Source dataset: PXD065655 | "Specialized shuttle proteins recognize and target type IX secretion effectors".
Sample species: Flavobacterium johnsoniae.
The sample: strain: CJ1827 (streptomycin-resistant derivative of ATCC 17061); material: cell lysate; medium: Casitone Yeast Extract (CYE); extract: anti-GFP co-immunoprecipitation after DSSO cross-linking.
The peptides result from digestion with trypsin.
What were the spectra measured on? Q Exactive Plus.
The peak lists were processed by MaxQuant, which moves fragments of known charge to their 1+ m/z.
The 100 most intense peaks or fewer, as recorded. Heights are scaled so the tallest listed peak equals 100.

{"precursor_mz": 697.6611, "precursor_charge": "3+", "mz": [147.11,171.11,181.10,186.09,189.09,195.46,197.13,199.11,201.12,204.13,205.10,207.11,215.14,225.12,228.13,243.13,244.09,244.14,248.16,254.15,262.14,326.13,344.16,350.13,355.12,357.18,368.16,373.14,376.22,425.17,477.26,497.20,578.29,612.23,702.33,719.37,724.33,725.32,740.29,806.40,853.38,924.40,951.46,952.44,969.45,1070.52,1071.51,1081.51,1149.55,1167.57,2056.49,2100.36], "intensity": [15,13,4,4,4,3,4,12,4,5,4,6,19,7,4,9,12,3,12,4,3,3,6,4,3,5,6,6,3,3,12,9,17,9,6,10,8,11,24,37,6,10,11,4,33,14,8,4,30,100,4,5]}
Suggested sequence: FGYEDQLAPTYSNQTQTK
Estimated probability: 0.99
Next best: n/a
PTMs: none
Error: +1.1 ppm
Explained intensity: 74%
Precursor neutral mass: 2089.961 Da
Explained peaks: 147.11 (y1), 171.11 (PT-CO internal), 181.10 (PT-H2O internal), 199.11 (PT internal), 205.10 (b2), 244.09 (DQ internal), 248.16 (y2), 344.16 (NQT internal), 350.13 (GYE internal), 355.12 (EDQ-H2O internal), 357.18 (DQL internal), 368.16 (b3), 373.14 (EDQ internal), 376.22 (y3), 477.26 (y4), 497.20 (b4), 612.23 (b5), 702.33 (y6-NH3), 719.37 (y6), 740.29 (b6), 806.40 (y7), 853.38 (b7), 924.40 (b8), 951.46 (y8-H2O), 952.44 (y8-NH3), 969.45 (y8), 1070.52 (y9), 1149.55 (y10-H2O), 1167.57 (y10)